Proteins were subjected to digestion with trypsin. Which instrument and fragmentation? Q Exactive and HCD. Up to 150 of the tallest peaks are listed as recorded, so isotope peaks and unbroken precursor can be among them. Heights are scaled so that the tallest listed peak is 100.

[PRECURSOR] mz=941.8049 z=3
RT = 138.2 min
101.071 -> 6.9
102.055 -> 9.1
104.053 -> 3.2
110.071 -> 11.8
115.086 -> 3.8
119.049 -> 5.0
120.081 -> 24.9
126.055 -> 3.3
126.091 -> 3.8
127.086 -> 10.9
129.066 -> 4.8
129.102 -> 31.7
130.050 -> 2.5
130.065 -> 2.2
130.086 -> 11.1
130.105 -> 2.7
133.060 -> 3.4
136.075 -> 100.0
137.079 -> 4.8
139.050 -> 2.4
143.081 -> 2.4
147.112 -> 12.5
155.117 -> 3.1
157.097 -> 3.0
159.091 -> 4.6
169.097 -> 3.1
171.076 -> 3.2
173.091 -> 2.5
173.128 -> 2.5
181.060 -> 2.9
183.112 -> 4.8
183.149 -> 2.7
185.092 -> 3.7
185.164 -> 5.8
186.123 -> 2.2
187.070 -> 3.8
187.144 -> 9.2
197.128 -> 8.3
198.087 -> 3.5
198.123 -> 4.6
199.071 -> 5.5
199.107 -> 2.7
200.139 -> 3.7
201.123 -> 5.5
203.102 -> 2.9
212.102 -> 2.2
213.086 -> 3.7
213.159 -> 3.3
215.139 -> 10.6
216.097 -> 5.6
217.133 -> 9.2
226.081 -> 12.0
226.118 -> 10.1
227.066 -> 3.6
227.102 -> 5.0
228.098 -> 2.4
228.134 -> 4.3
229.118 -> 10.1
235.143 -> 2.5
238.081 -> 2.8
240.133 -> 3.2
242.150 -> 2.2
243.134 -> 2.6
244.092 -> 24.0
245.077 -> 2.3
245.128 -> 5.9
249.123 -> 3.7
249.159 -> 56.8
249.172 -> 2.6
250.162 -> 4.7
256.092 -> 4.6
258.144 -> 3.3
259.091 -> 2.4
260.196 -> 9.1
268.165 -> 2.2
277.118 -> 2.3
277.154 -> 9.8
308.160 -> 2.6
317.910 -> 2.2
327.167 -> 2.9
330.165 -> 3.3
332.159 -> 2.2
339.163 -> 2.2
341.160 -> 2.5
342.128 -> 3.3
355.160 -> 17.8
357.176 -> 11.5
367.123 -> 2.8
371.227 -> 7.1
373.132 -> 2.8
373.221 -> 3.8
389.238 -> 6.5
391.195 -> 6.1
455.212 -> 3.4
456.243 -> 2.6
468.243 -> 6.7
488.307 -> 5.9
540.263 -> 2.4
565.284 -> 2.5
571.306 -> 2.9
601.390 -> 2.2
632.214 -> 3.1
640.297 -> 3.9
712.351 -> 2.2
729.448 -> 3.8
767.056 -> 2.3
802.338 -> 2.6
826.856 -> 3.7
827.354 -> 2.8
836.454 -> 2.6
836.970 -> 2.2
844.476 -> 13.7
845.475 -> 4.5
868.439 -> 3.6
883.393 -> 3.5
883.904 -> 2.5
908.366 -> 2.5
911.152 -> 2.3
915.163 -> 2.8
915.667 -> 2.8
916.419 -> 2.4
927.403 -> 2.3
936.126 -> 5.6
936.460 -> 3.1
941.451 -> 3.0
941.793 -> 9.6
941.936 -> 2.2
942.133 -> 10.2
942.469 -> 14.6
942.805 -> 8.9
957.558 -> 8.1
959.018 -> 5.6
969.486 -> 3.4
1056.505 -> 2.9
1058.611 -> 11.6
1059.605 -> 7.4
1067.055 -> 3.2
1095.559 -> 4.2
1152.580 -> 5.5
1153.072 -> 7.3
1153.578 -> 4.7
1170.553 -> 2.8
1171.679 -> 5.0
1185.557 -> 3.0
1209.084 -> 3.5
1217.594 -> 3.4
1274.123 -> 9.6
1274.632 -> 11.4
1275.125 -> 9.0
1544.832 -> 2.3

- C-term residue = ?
  That is lysine (K).

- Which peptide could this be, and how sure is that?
  YINENGTDPFKN(deam)EELTIDQLVEIK
ID confidence: 85%

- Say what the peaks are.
  m/z 147.112: y_1
m/z 260.196: y_2
m/z 389.238: y_3
m/z 488.307: y_4
m/z 601.390: y_5
m/z 729.448: y_6
m/z 844.476: y_7
m/z 957.558: y_8
m/z 1058.611: y_9
m/z 1171.679: y_10
m/z 959.018: y_16(2+)
m/z 1067.055: y_18(2+)
m/z 1095.559: y_19(2+)
m/z 1152.580: y_20(2+)
m/z 1274.123: y_22(2+)
m/z 277.154: b_2
m/z 391.195: b_3
m/z 640.297: b_11(2+)
m/z 826.856: b_14(2+)
m/z 883.393: b_15(2+)
m/z 129.102: y_1-H2O
m/z 130.086: y_1-NH3
m/z 371.227: y_3-H2O
m/z 1209.084: b_21-H2O(2+)
m/z 249.159: a_2
m/z 936.126: precursor-NH3(3+)
m/z 185.092: internal DP-CO
m/z 185.164: internal LV-CO
m/z 187.144: internal LT-CO
m/z 197.128: internal LT-H2O
m/z 200.139: internal IN-CO
m/z 201.123: internal ID-CO
m/z 213.086: internal DP
m/z 213.159: internal LV
m/z 215.139: internal LT
m/z 216.097: internal NE-CO
m/z 217.133: internal PF-CO
m/z 226.081: internal NE-H2O
m/z 227.066: internal N(deam)E-H2O
m/z 228.134: internal IN
m/z 229.118: internal ID
m/z 242.150: internal QL
m/z 243.134: internal EL
m/z 244.092: internal NE
m/z 245.077: internal N(deam)E
m/z 245.128: internal PF
m/z 259.091: internal EE
m/z 330.165: internal TID
m/z 339.163: internal INE-H2O
m/z 357.176: internal INE
m/z 373.221: internal PFK
m/z 456.243: internal DQLV
m/z 101.071: imm Q
m/z 102.055: imm E
m/z 120.081: imm F
m/z 136.075: imm Y
m/z 137.079: imm Y+i
m/z 250.162: a_2+i
m/z 827.354: b_14(2+)+i
m/z 845.475: y_7+i
m/z 936.460: precursor-NH3(3+)+i
m/z 1059.605: y_9+i
m/z 1153.072: y_20(2+)+i
m/z 1153.578: y_20(2+)+2i
m/z 1274.632: y_22(2+)+i
m/z 1275.125: y_22(2+)+2i

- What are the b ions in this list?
  b2, b3, b11, b14 and b15.

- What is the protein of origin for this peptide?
  Pre-mRNA-processing factor 19 (bma-prp-19, A0A0K0IYL2), residues 35 to 58.

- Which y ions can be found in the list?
  y1, y2, y3, y4, y5, y6, y7, y8, y9, y10, y16, y18, y19, y20 and y22.

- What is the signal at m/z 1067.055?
  The identity of the m/z 1067.055 peak is y_18(2+): the last 18 residues (TDPFKNEELTIDQLVEIK), charge 2+.